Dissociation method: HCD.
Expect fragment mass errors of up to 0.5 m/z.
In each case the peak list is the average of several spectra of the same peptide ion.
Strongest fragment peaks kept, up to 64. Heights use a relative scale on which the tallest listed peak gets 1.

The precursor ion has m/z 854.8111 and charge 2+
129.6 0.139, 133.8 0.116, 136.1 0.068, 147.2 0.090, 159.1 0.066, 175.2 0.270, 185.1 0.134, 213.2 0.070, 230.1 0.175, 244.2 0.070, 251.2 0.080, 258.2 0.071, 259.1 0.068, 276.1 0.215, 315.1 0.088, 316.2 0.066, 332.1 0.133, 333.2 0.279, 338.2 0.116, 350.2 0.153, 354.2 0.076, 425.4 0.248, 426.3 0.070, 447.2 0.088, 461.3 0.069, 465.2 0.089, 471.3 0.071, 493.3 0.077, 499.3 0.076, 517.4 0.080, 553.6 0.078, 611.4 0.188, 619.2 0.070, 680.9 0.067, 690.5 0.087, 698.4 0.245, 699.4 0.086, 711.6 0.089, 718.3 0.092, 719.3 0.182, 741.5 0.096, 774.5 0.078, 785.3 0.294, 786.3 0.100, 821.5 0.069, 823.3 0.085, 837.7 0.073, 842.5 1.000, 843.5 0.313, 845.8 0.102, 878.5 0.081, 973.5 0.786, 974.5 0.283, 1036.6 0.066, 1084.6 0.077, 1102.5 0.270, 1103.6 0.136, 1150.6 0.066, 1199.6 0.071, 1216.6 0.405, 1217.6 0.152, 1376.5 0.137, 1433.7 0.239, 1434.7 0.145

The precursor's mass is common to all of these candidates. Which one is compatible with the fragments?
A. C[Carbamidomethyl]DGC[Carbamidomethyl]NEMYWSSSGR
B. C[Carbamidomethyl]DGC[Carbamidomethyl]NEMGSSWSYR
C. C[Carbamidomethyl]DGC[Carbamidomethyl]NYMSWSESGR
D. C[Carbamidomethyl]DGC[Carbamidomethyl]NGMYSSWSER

Candidate B. Ion types: b and y; matched: 11 for A, 16 for B, 9 for C and 9 for D.

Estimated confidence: 0.99
Fragment assignments:
175.2 y1
338.2 y2
425.4 y3
611.4 y4
698.4 y5
785.3 y6
842.5 y7
973.5 y8
1102.5 y9
1216.6 y10
1376.5 y11
1433.7 y12
276.1 b2
333.2 b3
493.3 b4
1084.6 y9-H2O
1199.6 y10-NH3
258.2 b2-H2O
315.1 b3-H2O
718.3 b6-H2O
719.3 b6-NH3
465.2 a4
845.8 p-H2O++
136.1 immonium Y
159.1 immonium W
426.3 y3 isotope
699.4 y5 isotope
786.3 y6 isotope
843.5 y7 isotope
974.5 y8 isotope
1103.6 y9 isotope
1217.6 y10 isotope
1434.7 y12 isotope